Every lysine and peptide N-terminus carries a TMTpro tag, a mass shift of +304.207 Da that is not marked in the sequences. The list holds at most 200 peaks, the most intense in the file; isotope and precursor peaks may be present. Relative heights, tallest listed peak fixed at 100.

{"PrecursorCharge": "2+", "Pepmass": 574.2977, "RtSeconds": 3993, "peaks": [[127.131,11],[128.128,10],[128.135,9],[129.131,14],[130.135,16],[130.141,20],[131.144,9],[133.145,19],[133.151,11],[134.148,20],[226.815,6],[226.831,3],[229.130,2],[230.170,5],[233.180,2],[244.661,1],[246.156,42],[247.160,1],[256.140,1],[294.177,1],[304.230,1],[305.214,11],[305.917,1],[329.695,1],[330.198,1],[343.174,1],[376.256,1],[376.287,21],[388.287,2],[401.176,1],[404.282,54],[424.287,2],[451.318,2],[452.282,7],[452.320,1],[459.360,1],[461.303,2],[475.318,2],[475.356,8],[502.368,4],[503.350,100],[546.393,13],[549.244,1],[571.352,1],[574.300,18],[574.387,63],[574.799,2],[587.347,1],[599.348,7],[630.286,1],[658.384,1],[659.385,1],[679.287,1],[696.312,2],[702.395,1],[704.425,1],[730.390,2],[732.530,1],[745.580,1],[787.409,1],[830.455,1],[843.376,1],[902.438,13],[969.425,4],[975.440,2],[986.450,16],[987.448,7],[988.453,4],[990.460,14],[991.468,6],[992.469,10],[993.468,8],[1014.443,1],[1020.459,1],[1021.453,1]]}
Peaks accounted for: 246.156 -> y2+, 549.244 -> y5+, 696.312 -> y6+, 452.282 -> b1+, 599.348 -> b2+, 730.390 -> b3+, 787.409 -> b4+, 902.438 -> b5+, 229.130 -> y2-NH3+, 343.174 -> y3-H2O+, 401.176 -> y4-NH3+, 679.287 -> y6-NH3+, 424.287 -> a1+, 571.352 -> a2+, 702.395 -> a3+, 574.300 -> precursor++, 305.214 -> cleaved tag, 127.131 -> tag reporter, 128.128 -> tag reporter, 128.135 -> tag reporter, 129.131 -> tag reporter, 130.135 -> tag reporter, 130.141 -> tag reporter, 131.144 -> tag reporter, 133.145 -> tag reporter, 133.151 -> tag reporter, 134.148 -> tag reporter, 247.160 -> y2+ isotope, 574.799 -> precursor++ isotope
Ranked matches:
* FFMGDAR	0.99
Mods: only the fixed ones
Elemental formula: C46[13C]7H79N11[15N]2O13S
Theoretical neutral mass: 1146.5817 Da
Mass error: -0.7 ppm
Matched intensity: 41%
Bonds covered: 5 of 6
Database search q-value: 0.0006
Source protein: Amine oxidase, flavin-containing (Bd2540, Q6MK71)
Species: Bdellovibrio bacteriovorus

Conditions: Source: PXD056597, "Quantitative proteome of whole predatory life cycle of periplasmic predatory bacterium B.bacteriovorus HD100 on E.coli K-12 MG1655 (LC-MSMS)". In terms of species, the sample is from Bdellovibrio bacteriovorus HD100. Cell pellets boiled in SDS/DTT, SP3 cleanup, trypsin digestion, TMTpro 18-plex labelling with pooled reference, high-pH reversed-phase prefractionation into 9 pools, nano-LC C18 DDA on Orbitrap with HCD. Sample details: strain: HD100 and K-12 MG1655; material: cell pellet; genotype: wild type; medium: Ca/HEPES buffer. The protease here was trypsin. MS/MS acquired on Orbitrap Fusion Lumos.